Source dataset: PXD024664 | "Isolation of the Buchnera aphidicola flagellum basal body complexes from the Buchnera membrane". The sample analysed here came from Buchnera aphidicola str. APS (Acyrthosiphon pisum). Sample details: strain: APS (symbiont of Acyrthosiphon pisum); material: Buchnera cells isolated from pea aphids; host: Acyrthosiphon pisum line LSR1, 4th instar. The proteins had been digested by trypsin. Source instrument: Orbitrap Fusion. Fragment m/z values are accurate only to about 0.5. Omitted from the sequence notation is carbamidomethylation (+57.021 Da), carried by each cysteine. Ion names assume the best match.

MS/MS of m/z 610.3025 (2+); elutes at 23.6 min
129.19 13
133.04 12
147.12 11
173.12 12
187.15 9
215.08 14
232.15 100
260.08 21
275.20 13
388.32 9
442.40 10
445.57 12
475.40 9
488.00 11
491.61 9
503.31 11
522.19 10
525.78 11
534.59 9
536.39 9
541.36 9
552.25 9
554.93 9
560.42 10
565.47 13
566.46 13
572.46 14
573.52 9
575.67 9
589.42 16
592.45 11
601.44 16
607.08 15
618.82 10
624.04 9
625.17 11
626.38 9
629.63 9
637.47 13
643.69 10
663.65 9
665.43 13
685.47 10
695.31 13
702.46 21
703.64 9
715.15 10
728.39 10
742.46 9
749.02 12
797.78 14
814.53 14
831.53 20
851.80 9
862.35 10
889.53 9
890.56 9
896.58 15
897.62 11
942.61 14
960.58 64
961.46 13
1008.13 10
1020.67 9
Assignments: 232.15 a2+; 960.58 y9+; 260.08 b2+; 702.46 y7+; 831.53 y8+; 589.42 y6+; 601.44 prec-H2O++; 961.46 y9+ 13C; 129.19 y1-H2O+; 275.20 y3+; 133.04 a1+; 147.12 y1+; 728.39 b6-NH3+; 685.47 y7-NH3+; 388.32 y4+; 475.40 y5+; 703.64 y7+ 13C
Proposed sequence: CVEELNSLGAK (99%)
Mods: only the fixed ones | Precursor mass error: -0.8 ppm | Explained intensity: 42%